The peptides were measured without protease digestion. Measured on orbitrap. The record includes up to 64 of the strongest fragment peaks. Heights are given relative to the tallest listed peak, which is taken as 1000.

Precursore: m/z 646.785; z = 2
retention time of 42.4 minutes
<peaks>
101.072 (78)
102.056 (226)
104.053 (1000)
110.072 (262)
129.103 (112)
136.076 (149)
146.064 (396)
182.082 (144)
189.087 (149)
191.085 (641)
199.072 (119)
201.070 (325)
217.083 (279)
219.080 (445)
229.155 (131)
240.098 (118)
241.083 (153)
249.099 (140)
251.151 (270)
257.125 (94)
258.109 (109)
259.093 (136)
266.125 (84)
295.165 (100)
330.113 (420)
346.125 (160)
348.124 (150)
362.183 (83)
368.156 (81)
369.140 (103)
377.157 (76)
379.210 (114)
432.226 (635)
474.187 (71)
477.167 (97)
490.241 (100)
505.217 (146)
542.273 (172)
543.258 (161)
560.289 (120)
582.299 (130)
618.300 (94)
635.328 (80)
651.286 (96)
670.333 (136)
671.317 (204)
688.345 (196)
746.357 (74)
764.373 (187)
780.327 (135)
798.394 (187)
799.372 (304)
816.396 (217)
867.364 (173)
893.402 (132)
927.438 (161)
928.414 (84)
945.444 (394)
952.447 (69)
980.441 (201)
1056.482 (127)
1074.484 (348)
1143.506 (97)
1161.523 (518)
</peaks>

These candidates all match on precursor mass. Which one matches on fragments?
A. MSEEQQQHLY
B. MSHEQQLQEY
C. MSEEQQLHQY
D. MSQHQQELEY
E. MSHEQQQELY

MSEEQQQHLY (A).

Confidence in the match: 99%
Fragment ions:
imm(M)	104.053
a2	191.085
y3	432.226
y9	1161.523
b2	219.080
b3-H2O	330.113
y7	945.444
y8	1074.484
b2-H2O	201.070
y6-NH3	799.372
internal SE	217.083
internal HL	251.151
imm(H)	110.072
imm(E)	102.056
y6	816.396
y5-NH3	671.317
y5	688.345
y4-H2O	542.273
y7-H2O	927.438
y4-NH3	543.258
internal SEE	346.125
internal EE-H2O	241.083
b3	348.124
internal SE-CO	189.087
imm(Y)	136.076
y1	182.082
internal EE	259.093
y8-H2O	1056.482
y4	560.289
internal SE-H2O	199.072
internal EQ-H2O	240.098
internal QHL	379.210
internal EQ	258.109
y2	295.165
b4	477.167
y9-H2O	1143.506
internal QQ	257.125
internal QH	266.125
y7-NH3	928.414
imm(Q)	101.072
internal SEEQ	474.187